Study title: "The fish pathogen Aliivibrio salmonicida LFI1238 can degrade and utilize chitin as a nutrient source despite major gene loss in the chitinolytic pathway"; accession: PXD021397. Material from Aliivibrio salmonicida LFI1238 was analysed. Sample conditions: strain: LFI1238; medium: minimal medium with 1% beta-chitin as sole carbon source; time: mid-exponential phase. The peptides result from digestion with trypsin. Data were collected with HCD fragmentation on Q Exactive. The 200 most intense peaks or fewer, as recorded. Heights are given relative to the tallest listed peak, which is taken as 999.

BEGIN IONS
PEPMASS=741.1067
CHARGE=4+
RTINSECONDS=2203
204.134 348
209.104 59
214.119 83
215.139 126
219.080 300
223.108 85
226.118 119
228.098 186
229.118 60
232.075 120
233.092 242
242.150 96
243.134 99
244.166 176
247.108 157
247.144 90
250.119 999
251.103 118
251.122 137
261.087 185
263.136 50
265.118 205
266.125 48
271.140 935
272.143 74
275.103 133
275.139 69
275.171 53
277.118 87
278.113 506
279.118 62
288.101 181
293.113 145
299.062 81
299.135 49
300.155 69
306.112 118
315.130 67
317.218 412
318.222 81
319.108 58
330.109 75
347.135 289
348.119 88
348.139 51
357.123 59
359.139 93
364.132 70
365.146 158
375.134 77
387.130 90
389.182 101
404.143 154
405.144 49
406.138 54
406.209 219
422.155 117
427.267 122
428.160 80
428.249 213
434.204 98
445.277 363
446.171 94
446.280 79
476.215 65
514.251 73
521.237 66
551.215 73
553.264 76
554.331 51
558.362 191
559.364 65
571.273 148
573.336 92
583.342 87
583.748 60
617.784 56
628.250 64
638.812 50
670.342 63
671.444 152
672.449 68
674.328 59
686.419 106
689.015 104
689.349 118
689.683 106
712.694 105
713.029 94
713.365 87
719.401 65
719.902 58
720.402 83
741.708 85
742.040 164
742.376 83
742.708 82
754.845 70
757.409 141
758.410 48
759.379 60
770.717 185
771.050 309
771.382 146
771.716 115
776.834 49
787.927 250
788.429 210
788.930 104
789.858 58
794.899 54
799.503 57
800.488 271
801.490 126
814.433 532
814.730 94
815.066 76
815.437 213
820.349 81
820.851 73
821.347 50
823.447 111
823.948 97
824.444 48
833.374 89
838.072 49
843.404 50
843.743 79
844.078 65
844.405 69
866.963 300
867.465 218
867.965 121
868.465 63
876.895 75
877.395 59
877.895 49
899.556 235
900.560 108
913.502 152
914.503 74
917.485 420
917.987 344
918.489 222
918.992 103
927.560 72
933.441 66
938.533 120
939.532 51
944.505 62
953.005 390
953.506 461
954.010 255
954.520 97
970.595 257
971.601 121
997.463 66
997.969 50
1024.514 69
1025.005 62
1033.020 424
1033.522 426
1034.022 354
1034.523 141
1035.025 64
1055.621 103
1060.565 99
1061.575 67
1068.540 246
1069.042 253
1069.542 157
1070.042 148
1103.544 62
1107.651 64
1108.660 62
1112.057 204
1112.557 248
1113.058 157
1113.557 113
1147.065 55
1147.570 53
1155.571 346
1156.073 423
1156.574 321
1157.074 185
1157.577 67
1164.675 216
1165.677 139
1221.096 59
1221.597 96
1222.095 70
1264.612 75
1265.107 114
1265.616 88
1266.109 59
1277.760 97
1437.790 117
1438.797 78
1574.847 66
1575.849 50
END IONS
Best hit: GVNYSMSSAC[+57.0215]ATSAHC[+57.0215]IGHAVELIQLGK
Certainty: 0.99
Other contenders: nothing close
Monoisotopic mass: 2960.3943 Da; Precursor error: +1.2 ppm; Share of listed intensity explained: 74%; Cleavages seen: 24 of 27; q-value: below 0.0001; Protein: 3-oxoacyl-[acyl-carrier-protein] synthase 1 (fabB, B6EIW2); Organism: Aliivibrio salmonicida; Order not fixed by the main ion series: G1-N3, G27-K28
Labelled peaks: 204.134 -> y2; 209.104 -> int AH; 214.119 -> int VN; 215.139 -> int EL-CO; 219.080 -> int SM; 223.108 -> int YS-CO; 229.118 -> int VE; 232.075 -> int AC[+57.0215]; 233.092 -> int YS-H2O; 242.150 -> int IQ; 243.134 -> int EL; 250.119 -> int NY-CO; 251.103 -> int YS; 251.122 -> int NY-CO+i; 266.125 -> int GHA; 271.140 -> b3; 272.143 -> b3+i; 278.113 -> int NY; 279.118 -> int NY+i; 288.101 -> int SMS-H2O; 300.155 -> int AVE; 306.112 -> int SMS; 317.218 -> y3; 318.222 -> y3+i; 319.108 -> int SAC[+57.0215]; 347.135 -> int NYS-H2O; 348.139 -> int NYS-H2O+i; 365.146 -> int NYS; 406.138 -> int SSAC[+57.0215]; 406.209 -> a4; 427.267 -> y4-H2O; 428.249 -> y4-NH3; 434.204 -> b4; 445.277 -> y4; 446.280 -> y4+i; 521.237 -> b5; 554.331 -> y10(2+); 558.362 -> y5; 559.364 -> y5+i; 671.444 -> y6; 672.449 -> y6+i; 689.015 -> y19(3+); 689.349 -> y19(3+)+i; 689.683 -> y19(3+)+2i; 712.694 -> y20(3+); 713.029 -> y20(3+)+i; 713.365 -> y20(3+)+2i; 719.401 -> y13(2+); 719.902 -> y13(2+)+i; 720.402 -> y13(2+)+2i; 770.717 -> y22(3+); 771.050 -> y22(3+)+i; 771.382 -> y22(3+)+2i; 771.716 -> y22(3+)+3i; 787.927 -> y14(2+); 788.429 -> y14(2+)+i; 788.930 -> y14(2+)+2i; 800.488 -> y7; 801.490 -> y7+i; 814.433 -> y15-H2O(2+); 823.447 -> y15(2+); 823.948 -> y15(2+)+i; 824.444 -> y15(2+)+2i; 843.404 -> y24(3+); 843.743 -> y24(3+)+i; 844.078 -> y24(3+)+2i; 844.405 -> y24(3+)+3i; 866.963 -> y16(2+); 867.465 -> y16(2+)+i; 867.965 -> y16(2+)+2i; 868.465 -> y16(2+)+3i; 899.556 -> y8; 900.560 -> y8+i; 917.485 -> y17(2+); 917.987 -> y17(2+)+i; 918.489 -> y17(2+)+2i; 918.992 -> y17(2+)+3i; 953.005 -> y18(2+); 953.506 -> y18(2+)+i; 954.010 -> y18(2+)+2i; 970.595 -> y9; 971.601 -> y9+i; 1024.514 -> y19-NH3(2+); 1033.020 -> y19(2+); 1033.522 -> y19(2+)+i; 1034.022 -> y19(2+)+2i; 1034.523 -> y19(2+)+3i; 1068.540 -> y20(2+); 1069.042 -> y20(2+)+i; 1069.542 -> y20(2+)+2i; 1070.042 -> y20(2+)+3i; 1103.544 -> y21-NH3(2+); 1107.651 -> y10; 1108.660 -> y10+i; 1112.057 -> y21(2+); 1112.557 -> y21(2+)+i; 1113.058 -> y21(2+)+2i; 1113.557 -> y21(2+)+3i; 1147.065 -> y22-NH3(2+); 1147.570 -> y22-NH3(2+)+i; 1155.571 -> y22(2+); 1156.073 -> y22(2+)+i; 1156.574 -> y22(2+)+2i; 1157.074 -> y22(2+)+3i; 1164.675 -> y11; 1165.677 -> y11+i; 1221.096 -> y23(2+); 1221.597 -> y23(2+)+i; 1222.095 -> y23(2+)+2i; 1264.612 -> y24(2+); 1265.107 -> y24(2+)+i; 1265.616 -> y24(2+)+2i; 1266.109 -> y24(2+)+3i; 1277.760 -> y12; 1437.790 -> y13; 1438.797 -> y13+i; 1574.847 -> y14; 1575.849 -> y14+i
Likely co-fragmented peptide: EYEFVGPSLTDPK [z=2] - 244.166 -> y2; 293.113 -> b2; 422.155 -> b3; 757.409 -> y7; 913.502 -> y9; 1060.565 -> y10